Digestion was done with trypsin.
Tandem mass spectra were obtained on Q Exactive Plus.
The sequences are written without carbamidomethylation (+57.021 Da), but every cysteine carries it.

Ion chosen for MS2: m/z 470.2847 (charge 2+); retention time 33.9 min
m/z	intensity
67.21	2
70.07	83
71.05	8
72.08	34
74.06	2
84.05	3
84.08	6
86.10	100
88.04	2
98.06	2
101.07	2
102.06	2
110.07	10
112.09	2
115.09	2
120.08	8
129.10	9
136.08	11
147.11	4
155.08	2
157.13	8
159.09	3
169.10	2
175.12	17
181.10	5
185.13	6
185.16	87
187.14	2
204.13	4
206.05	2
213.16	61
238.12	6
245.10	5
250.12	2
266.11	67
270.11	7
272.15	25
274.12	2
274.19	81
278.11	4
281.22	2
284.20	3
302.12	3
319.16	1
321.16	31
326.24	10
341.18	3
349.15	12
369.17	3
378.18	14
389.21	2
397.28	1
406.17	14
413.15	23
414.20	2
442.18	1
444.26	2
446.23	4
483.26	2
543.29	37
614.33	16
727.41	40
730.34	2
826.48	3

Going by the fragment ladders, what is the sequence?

The neutral mass calculated from the precursor m/z 470.2847 and charge 2+ is 938.555 Da.

From the C-terminus, the y series, with water plus one proton (19.018) as its origin:
y1 175.12: +156.10 = R
y2 274.19: +99.07 = V
y3 389.21: +115.02 = D
y4 446.23: +57.02 = G
y5 543.29: +97.06 = P
y6 614.33: +71.04 = A
y7 727.41: +113.08 = L/I
y8 826.48: +99.07 = V
Last y -> MH+ (whole peptide): 113.08 = L/I

b ions read from the N-terminal end; the starting point is a proton (1.007):
b2 213.16: +212.15 = possibly L/I + V (order not shown)
b3 326.24: +113.08 = L/I
b4 397.28: +71.04 = A

For the matched peptide, LVLAPGDVR, the calculated mass is 938.555 Da. The steps do not tell L from I, so the letters chosen there are not shown by the ladders.

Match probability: 0.99
Interpreted peaks: 86.10 (imm L/I); 185.16 (a(2)); 70.07 (imm P); 274.19 (y(2)); 213.16 (b(2)); 727.41 (y(7)); 543.29 (y(5)); 72.08 (imm V); 272.15 (y(5)^2+); 175.12 (y(1)); 614.33 (y(6)); 326.24 (b(3)); 157.13 (LA-CO internal); 270.11 (PGD internal); 185.13 (LA internal); 446.23 (y(4)); 284.20 (VLA internal); 826.48 (y(8)); 155.08 (PG internal); 88.04 (imm D); 112.09 (imm R-NH3); 169.10 (AP internal); 389.21 (y(3)); 397.28 (b(4))